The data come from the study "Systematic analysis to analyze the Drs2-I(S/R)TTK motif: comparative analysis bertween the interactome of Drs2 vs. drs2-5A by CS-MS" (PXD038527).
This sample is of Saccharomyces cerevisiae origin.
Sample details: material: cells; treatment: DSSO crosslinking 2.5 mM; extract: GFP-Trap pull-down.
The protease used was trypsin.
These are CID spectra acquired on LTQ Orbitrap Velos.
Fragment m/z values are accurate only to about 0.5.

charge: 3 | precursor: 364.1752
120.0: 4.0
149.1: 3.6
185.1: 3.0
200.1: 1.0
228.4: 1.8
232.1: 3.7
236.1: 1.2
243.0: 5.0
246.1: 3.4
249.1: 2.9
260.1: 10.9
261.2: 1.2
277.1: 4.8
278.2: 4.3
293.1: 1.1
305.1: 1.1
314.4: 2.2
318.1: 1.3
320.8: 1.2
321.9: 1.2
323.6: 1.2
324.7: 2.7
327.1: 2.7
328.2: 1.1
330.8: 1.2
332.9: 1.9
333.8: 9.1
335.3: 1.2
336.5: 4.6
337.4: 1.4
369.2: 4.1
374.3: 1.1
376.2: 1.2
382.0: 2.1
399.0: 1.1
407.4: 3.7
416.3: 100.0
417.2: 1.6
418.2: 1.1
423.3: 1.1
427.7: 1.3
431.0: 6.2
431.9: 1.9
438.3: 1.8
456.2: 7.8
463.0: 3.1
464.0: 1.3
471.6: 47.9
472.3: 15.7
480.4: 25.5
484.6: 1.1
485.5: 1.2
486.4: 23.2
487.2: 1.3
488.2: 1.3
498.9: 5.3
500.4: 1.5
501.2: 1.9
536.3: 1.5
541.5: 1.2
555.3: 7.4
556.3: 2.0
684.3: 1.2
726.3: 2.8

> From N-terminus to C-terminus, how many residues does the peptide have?
Peptide length = 9 residues.

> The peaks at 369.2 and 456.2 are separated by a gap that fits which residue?
The gap amounts to 87.0; the matching residue is serine (S) at residue mass 87.0.

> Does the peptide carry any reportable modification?
The answer is no.

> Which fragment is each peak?
369.2 -> y3; 185.1 -> y3^2+; 456.2 -> y4; 555.3 -> y5; 416.3 -> y7^2+; 480.4 -> y8^2+; 260.1 -> b2; 333.8 -> y6-H2O^2+; 243.0 -> b2-NH3; 120.0 -> immonium F; 556.3 -> y5 M+1

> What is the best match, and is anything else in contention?
MQFEVSHGR
Match confidence: 99%
Lower-ranked matches: -

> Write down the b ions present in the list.
b2.